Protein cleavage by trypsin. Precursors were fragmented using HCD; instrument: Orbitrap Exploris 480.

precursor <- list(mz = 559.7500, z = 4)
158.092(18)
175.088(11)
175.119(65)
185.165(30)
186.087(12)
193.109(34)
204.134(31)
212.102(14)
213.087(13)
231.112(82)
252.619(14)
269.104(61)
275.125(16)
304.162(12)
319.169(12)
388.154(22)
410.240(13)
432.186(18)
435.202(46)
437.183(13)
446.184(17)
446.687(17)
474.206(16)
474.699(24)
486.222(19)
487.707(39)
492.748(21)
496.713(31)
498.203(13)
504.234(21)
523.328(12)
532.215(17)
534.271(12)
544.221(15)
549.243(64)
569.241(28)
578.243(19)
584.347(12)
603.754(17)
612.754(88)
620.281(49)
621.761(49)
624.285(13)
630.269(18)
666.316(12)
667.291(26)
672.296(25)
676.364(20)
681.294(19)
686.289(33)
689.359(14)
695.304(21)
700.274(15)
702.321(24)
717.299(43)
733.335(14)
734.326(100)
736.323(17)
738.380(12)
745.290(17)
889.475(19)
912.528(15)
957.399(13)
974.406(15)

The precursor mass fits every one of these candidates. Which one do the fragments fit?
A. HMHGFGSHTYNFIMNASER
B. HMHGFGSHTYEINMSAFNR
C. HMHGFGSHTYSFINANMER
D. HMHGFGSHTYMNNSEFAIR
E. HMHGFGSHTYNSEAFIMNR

Answer: C
A count of matched b and y ions gives 6 for A, 6 for B, 13 for C, 5 for D and 6 for E.

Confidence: very high, 99%
Assignments:
175.119 y1+
304.162 y2+
435.202 y3+
549.243 y4+
275.125 y4++
620.281 y5+
734.326 y6+
269.104 b2+
446.184 b8++
496.713 b9++
578.243 b10++
621.761 b11++
695.304 b12++
158.092 y1-NH3+
532.215 y4-NH3+
717.299 y6-NH3+
733.335 y12-NH3++
388.154 b3-H2O+
437.183 b8-H2O++
974.406 b9-H2O+
487.707 b9-H2O++
569.241 b10-H2O++
612.754 b11-H2O++
686.289 b12-H2O++
186.087 int(NA)
446.687 b8++ iso1